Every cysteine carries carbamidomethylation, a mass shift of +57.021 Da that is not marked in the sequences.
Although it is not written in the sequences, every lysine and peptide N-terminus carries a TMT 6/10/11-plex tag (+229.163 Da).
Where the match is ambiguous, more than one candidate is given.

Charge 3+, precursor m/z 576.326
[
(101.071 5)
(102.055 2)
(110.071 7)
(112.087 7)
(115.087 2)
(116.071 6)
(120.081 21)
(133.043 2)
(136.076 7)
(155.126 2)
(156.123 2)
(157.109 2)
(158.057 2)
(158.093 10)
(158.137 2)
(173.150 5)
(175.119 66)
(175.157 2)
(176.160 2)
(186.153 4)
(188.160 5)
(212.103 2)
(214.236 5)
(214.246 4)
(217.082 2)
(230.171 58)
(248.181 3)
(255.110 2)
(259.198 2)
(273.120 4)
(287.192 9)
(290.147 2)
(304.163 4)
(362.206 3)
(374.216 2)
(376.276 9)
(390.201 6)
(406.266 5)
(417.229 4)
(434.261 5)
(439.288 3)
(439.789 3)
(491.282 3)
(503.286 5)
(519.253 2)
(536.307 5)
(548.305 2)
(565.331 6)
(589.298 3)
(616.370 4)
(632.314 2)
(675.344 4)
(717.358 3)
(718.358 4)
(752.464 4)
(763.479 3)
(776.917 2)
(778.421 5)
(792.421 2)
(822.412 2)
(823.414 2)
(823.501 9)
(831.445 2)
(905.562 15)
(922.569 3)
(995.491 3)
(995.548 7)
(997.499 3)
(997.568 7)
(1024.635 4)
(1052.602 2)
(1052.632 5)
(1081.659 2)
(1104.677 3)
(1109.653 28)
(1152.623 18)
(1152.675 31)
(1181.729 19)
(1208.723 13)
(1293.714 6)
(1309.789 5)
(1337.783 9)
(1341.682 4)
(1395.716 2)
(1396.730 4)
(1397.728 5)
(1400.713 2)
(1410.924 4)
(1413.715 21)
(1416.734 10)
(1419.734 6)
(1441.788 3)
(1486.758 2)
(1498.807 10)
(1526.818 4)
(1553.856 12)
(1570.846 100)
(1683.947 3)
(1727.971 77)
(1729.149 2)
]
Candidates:
* GFGGKFGVQTDR (confidence 99%)
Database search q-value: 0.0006; Protein: Src substrate cortactin (CTTN, Q14247); Location: 231-242; Precursor neutral mass: 1725.956 Da; Order taken from the database: Q9-T10
Peak identities: imm. Q = 101.071, imm. R-NH3 = 112.087, imm. F = 120.081, y1-H2O = 157.109, y1-NH3 = 158.093, y1 = 175.119, whole tag = 230.171, a1 = 259.198, y2-NH3 = 273.120, b1 = 287.192, y2 = 290.147, a2 = 406.266, b2 = 434.261, b3 = 491.282, y4 = 519.253, b4 = 548.305, y6 = 675.344, y7 = 822.412, y7+i = 823.414, b5 = 905.562, a6 = 1024.635, b6 = 1052.632, a7 = 1081.659, b7 = 1109.653, b8 = 1208.723, y10 = 1293.714

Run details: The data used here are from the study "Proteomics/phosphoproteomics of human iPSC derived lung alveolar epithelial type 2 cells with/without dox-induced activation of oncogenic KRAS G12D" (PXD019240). The sample originates from Homo sapiens. Recorded for this sample: strain: iPSC line with NKX2-1 GFP and SFTPC tdTomato reporters; material: iPSC-derived alveolar epithelial type 2 cells; genotype: doxycycline-inducible KRAS G12D in AAVS1; extract: whole proteome; tmt mix: doxycycline vs vehicle. The proteins were cleaved with trypsin. Spectra were acquired on Q Exactive HF-X. Processing: isotope clusters collapsed and converted to charge 1; other peaks left as measured.